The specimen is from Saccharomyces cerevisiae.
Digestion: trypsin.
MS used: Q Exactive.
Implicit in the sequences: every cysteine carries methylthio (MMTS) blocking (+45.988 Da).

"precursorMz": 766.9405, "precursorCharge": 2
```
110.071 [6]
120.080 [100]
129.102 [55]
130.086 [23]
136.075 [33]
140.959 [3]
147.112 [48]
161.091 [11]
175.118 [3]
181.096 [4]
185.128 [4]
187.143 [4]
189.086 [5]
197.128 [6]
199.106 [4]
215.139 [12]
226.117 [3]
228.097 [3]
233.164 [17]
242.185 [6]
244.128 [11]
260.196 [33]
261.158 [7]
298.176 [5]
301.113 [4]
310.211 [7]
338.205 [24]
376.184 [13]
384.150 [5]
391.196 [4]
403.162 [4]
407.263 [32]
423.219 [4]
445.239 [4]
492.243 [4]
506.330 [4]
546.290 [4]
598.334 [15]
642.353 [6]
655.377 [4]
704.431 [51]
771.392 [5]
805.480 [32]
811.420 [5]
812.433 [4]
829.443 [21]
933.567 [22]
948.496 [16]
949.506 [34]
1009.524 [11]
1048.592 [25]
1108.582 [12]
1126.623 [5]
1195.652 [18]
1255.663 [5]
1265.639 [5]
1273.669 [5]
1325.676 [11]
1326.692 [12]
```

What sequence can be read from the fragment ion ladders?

The 2+ precursor at m/z 766.9405 corresponds to a neutral mass of 1531.866 Da.

Here is the y series, read from the C-terminus and starting from water plus a proton (19.018):
y1 147.112: +128.094 = K
y2 260.196: +113.084 = L/I
y3 407.263: +147.067 = F
y4 506.330: +99.067 = V
y6 704.431: +198.101 = a gap that fits P + T (order open)
y7 805.480: +101.049 = T
y8 933.567: +128.087 = K
y9 1048.592: +115.025 = D
y10 1195.652: +147.060 = F
How far from the last y ion to MH+? 337.22 = an unresolved gap

b series, N-terminal residue first, counted from a proton (1.007):
b 338.205: +337.198 = an unresolved gap
b 829.443: +491.238 = an unresolved gap
b 1126.623: +297.180 = an unresolved gap
Delta mass, final b ion to full peptide (MH+ minus water): 388.24 = an unresolved gap

Reading, N- to C-terminus: [337.198 Da]FDKT[198.101 Da]VFLK (unresolved stretches are given as masses). L is written for L/I.

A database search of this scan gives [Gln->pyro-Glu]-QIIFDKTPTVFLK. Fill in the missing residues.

337.198: [Gln->pyro-Glu]-QII, 337.200 by calculation
198.101: PT, 198.100 by calculation
Peptide mass: 1531.865 Da (calculated).

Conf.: 0.99
What each peak is: 120.080 is immonium F; 129.102 is y1-H2O; 130.086 is y1-NH3; 147.112 is y1; 181.096 is int TP-H2O; 197.128 is a2; 199.106 is int TP; 233.164 is int IF-CO; 242.185 is y2-H2O; 244.128 is int DK; 260.196 is y2; 261.158 is int IF; 298.176 is int PTV; 310.211 is a3; 338.205 is b3; 376.184 is int IFD; 391.196 is int FDK; 407.263 is y3; 445.239 is int PTVF; 492.243 is int FDKT; 506.330 is y4; 598.334 is y10 2+; 704.431 is y6; 805.480 is y7; 811.420 is b7-H2O; 829.443 is b7; 933.567 is y8; 1009.524 is b9-H2O; 1048.592 is y9; 1108.582 is b10-H2O; 1126.623 is b10; 1195.652 is y10; 1255.663 is b11-H2O; 1273.669 is b11